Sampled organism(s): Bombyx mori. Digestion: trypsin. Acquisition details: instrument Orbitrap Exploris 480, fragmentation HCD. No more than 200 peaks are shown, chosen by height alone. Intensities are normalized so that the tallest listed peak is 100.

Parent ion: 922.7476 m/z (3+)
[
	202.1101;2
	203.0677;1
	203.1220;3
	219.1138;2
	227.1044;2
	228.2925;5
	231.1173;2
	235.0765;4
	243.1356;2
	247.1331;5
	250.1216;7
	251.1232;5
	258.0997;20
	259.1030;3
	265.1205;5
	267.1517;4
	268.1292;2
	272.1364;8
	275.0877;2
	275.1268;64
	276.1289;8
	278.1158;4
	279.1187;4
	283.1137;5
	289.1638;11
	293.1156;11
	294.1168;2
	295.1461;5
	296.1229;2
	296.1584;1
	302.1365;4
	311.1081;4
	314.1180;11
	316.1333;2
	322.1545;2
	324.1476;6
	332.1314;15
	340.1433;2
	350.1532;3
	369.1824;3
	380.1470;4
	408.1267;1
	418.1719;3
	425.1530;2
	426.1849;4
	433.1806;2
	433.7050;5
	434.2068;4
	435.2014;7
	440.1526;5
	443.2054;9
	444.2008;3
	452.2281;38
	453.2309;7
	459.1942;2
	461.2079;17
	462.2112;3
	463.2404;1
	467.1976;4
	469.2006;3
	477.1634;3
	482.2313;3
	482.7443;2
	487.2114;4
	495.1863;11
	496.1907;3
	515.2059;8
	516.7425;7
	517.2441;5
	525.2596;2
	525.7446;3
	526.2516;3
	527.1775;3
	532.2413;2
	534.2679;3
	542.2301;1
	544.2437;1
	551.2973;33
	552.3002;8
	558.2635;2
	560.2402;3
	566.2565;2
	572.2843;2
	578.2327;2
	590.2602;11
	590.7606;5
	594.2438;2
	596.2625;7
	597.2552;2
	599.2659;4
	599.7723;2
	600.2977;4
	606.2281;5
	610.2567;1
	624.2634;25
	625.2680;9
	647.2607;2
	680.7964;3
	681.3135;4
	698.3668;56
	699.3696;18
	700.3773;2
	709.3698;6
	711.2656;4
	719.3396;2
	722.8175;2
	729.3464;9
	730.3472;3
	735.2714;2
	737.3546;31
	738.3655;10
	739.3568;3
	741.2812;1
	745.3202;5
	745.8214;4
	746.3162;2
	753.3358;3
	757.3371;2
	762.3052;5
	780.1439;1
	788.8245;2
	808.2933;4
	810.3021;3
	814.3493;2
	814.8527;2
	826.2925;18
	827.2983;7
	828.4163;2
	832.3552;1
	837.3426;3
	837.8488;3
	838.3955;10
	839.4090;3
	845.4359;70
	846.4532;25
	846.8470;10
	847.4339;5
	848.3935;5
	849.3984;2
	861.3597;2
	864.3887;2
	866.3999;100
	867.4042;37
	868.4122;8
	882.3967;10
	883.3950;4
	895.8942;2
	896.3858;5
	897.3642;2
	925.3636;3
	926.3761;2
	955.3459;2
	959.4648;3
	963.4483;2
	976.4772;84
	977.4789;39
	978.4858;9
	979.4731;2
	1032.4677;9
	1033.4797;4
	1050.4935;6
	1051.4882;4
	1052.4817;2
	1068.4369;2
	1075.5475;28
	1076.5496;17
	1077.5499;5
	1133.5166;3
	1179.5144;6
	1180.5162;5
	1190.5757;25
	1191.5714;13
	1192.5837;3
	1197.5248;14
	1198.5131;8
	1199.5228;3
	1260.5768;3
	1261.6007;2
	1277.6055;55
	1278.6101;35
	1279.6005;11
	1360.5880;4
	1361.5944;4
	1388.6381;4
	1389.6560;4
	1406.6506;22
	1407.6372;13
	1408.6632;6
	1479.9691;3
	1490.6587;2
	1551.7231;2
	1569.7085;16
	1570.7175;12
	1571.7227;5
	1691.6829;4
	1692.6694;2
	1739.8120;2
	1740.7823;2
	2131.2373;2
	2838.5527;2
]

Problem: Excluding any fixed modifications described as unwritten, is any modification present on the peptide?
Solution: Yes, the peptide has oxidation on M9.

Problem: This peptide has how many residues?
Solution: It has 21 residues.

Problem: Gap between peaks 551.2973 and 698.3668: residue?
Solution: Difference 147.0695, in line with phenylalanine (F) (residue mass 147.0684).

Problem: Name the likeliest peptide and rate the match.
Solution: HHWYLEPSM[+15.9949]YESDVMFFVYNR (0.99)

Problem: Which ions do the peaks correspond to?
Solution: b6 = 866.3999; y7 = 976.4772; y6 = 845.4359; b2 = 275.1268; y5 = 698.3668; y10 = 1277.6055; y7 13C = 977.4789; y3 = 452.2281; b6 13C = 867.4042; y10 13C = 1278.6101; y4 = 551.2973; b5 = 737.3546; y8 = 1075.5475; y9 = 1190.5757; y11 = 1406.6506; y5 13C = 699.3696; b3 = 461.2079; y8 13C = 1076.5496; y12 = 1569.7085; internal PSM[+15.9949] = 332.1314; b9 = 1197.5248; y9 13C = 1191.5714; y12 13C = 1570.7175; internal PSM[+15.9949]-H2O = 314.1180; y2 = 289.1638; b9-H2O++ = 590.2602; internal YE = 293.1156; y7 13C2 = 978.4858; b8-H2O = 1032.4677; b2 13C = 276.1289; y2-NH3 = 272.1364; b6 13C2 = 868.4122; y4 13C = 552.3002; y3-NH3 = 435.2014; internal YN-CO = 250.1216; y3 13C = 453.2309; b8-H2O++ = 516.7425; b9-H2O = 1179.5144; internal HW = 324.1476; b8 = 1050.4935; a2 = 247.1331; b6++ = 433.7050; b11++ = 745.3202; b6-H2O = 848.3935; y8 13C2 = 1077.5499; b9-H2O++ 13C = 590.7606; internal M[+15.9949]YE = 440.1526; internal M[+15.9949]Y-CO = 283.1137; b9-H2O 13C = 1180.5162; y12 13C2 = 1571.7227; internal MF-CO = 251.1232; internal FF = 295.1461; internal YE-CO = 265.1205; b8-H2O++ 13C = 517.2441; internal SDV = 302.1365; internal PSM[+15.9949]YES = 711.2656; internal SM[+15.9949] = 235.0765; b8-H2O 13C = 1033.4797; b10 13C = 1361.5944; internal YN = 278.1158; internal HWY = 487.2114; internal MFF = 426.1849; internal M[+15.9949]Y = 311.1081; b8 13C = 1051.4882; internal FF-CO = 267.1517; b9++ = 599.2659; y11-H2O = 1388.6381; b6++ 13C = 434.2068; internal YES = 380.1470; b11++ 13C = 745.8214; internal MF = 279.1187; internal HWYL = 600.2977; b10 = 1360.5880; b13 = 1691.6829; b9-CH4SO = 1133.5166; b10++ = 680.7964; b3 13C = 462.2112; b13-H2O++ = 837.3426; b13-H2O++ 13C = 837.8488; y9 13C2 = 1192.5837; b7++ = 482.2313; b8++ = 525.7446; internal VM-CO = 203.1220; b5++ = 369.1824; y10-NH3 = 1260.5768; y4-NH3 = 534.2679; internal WY = 350.1532; b9++ 13C = 599.7723; b7 = 963.4483; internal VMFF = 525.2596; b5-H2O = 719.3396; b11++ 13C2 = 746.3162; y6-NH3 = 828.4163; y5 13C2 = 700.3773; b6-H2O 13C = 849.3984; internal LE = 243.1356; internal YE 13C = 294.1168; internal EP = 227.1044; internal WY-CO = 322.1545; internal VM = 231.1173; internal SDVM = 433.1806; internal WYL = 463.2404; internal SD = 203.0677

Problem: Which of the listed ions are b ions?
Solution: b2, b3, b5, b6, b7, b8, b9, b10, b11 and b13.